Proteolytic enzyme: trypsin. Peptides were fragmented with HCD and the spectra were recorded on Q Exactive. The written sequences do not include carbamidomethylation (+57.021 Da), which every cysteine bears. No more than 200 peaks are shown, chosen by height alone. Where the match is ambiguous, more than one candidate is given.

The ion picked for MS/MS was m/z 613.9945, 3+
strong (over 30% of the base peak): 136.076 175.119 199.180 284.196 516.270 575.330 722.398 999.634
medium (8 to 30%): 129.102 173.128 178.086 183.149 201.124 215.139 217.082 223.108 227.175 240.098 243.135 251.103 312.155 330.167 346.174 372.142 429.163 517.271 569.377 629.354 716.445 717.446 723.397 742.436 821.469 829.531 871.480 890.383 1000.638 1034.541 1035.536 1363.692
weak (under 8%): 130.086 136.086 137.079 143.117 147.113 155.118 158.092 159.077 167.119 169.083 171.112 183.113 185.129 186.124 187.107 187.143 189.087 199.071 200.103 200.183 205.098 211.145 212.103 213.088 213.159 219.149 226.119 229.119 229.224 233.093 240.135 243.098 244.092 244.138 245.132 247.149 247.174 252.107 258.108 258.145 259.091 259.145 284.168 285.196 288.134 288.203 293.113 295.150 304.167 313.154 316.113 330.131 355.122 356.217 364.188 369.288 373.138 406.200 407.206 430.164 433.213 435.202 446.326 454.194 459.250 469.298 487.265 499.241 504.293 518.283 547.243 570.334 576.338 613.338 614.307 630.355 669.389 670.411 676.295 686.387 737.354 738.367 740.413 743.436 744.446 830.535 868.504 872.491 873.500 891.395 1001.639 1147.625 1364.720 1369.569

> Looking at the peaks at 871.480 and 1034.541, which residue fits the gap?
Taking the difference yields 163.061, in agreement with tyrosine (Y), residue mass 163.063.

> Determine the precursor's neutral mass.
The expression (m/z − 1.00728) × 3 evaluates to 1838.962 Da.

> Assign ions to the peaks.
175.12 y1, 459.25 y3, 516.27 y4, 629.35 y5, 742.44 y6, 871.48 y7, 1034.54 y8, 1147.63 y9, 1363.69 y11, 251.10 b2, 364.19 b3, 158.09 y1-17, 295.15 y2-17, 499.24 y4-17, 233.09 b2-18, 346.17 b3-18, 223.11 a2, 312.16 internal LSE-18, 330.17 internal LSE, 356.22 internal ELI, 406.20 internal ELY, 136.08 imm. Y, 137.08 imm. Y 13C, 252.11 b2 13C, 517.27 y4 13C, 630.36 y5 13C, 743.44 y6 13C, 744.45 y6 13C2, 872.49 y7 13C, 873.50 y7 13C2, 1035.54 y8 13C

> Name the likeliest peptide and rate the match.
YSILSELYELIGFHR (confidence 99%)
Further peaks fit a co-eluting peptide: LLGLLFPLLAR, 2+, precursor 613.41. Ions: 227.18 b2, 284.20 b3, 569.38 y5, 716.45 y6, 829.53 y7, 999.63 y9